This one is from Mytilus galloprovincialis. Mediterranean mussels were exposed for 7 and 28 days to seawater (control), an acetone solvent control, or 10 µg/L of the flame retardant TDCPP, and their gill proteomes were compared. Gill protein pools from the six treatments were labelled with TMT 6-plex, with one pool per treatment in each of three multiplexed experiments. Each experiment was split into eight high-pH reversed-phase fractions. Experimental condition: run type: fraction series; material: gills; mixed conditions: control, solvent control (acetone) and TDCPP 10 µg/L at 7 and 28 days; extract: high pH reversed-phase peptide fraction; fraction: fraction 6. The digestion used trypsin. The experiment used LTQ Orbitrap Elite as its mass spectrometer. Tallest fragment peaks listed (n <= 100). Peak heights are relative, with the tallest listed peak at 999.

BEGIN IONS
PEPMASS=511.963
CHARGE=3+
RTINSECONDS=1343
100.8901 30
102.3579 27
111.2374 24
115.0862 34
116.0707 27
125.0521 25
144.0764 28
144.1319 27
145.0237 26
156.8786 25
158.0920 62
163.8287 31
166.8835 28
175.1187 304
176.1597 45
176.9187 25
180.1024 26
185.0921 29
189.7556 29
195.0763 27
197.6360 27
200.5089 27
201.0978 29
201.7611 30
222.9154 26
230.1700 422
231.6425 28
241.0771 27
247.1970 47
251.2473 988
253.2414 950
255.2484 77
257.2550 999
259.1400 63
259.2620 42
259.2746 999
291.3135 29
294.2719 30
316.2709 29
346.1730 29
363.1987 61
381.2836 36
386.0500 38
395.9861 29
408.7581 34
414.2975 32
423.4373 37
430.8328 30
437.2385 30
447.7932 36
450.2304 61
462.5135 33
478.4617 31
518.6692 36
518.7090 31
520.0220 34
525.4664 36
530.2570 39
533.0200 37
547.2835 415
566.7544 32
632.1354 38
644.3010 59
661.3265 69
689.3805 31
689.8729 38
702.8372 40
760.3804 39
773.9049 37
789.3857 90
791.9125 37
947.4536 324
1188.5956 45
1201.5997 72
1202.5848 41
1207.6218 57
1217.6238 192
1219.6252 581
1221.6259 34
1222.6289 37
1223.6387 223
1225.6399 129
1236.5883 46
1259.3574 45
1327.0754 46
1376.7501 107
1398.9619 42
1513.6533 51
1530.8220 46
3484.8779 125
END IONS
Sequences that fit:
* [TMT6plex]-K[TMT6plex]GTQNPSSTR (confident, 99%)
Modified residues: a TMT 6/10/11-plex tag on the N-terminus and a TMT 6/10/11-plex tag on K1 | Elemental formula: C58[13C]8H114N18[15N]2O21 | Theoretical neutral mass: 1532.8676 Da | Cleavages seen: 7 of 9 | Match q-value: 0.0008 | Protein match: RRM domain-containing protein (MGAL_10B020971, A0A8B6BZT7) | Residues: 205-214 | Protein's organism: Mytilus galloprovincialis | Observed mass: 1532.867 Da | Order not shown by the fragments: G2-T3, S8-T9
Fragment assignments: 158.0920 (y1-NH3+); 175.1187 (y1+); 230.1700 (tag ion); 259.1400 (y2-NH3+); 346.1730 (y3-NH3+); 363.1987 (y3+); 450.2304 (y4+); 530.2570 (y5-NH3+); 547.2835 (y5+); 644.3010 (y6-NH3+); 661.3265 (y6+); 789.3857 (y7+); 947.4536 (y9+)